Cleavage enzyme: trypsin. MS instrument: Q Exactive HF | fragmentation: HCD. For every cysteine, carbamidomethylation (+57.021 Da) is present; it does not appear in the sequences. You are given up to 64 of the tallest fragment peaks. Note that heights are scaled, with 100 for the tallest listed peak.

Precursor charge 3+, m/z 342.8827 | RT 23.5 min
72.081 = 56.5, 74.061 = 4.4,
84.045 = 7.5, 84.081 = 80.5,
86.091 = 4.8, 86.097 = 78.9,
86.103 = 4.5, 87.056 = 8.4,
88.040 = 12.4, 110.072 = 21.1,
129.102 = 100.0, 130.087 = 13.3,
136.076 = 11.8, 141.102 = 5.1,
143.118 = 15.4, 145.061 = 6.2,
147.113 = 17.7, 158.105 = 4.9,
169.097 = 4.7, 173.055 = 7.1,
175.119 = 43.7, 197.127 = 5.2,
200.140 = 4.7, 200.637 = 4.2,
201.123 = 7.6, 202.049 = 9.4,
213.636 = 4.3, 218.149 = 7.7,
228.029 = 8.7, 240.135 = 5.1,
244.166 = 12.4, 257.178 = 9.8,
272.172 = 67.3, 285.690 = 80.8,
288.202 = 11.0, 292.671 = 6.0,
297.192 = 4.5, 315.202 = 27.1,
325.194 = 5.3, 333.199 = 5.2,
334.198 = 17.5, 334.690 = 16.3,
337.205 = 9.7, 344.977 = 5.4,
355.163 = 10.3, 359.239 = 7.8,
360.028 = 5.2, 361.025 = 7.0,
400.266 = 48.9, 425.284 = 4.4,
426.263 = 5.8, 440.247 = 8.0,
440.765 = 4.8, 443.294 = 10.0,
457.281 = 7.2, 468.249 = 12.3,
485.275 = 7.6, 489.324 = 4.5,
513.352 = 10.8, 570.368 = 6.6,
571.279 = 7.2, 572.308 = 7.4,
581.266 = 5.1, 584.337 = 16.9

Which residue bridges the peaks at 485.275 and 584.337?
The spacing comes out at 99.062. That corresponds to valine (V), residue mass 99.068.

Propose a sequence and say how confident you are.
KENIVKPAK
Probability: 99%

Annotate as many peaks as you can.
immonium V 72.08
y1++ 74.06
immonium E-H2O 84.05
immonium K-NH3 84.08
immonium L/I 86.10
immonium N 87.06
y1-H2O+ 129.10
y1-NH3+ 130.09
y1+ 147.11
y3++ 158.11
y2-H2O+ 200.14
y2-NH3+ 201.12
y4-NH3++ 213.64
y2+ 218.15
b2-H2O+ 240.14
b5++ 292.67
y3-H2O+ 297.19
y3+ 315.20
prec-NH3+++ 337.21
b3-NH3+ 355.16
y4-H2O+ 425.28
y4-NH3+ 426.26
b8++ 440.77
y4+ 443.29
b4-NH3+ 468.25
b4+ 485.28
b5+ 584.34

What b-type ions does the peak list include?
b4, b5 and b8.

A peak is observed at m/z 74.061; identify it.
m/z 74.061 = y1++; the last residue (K), charge 2+.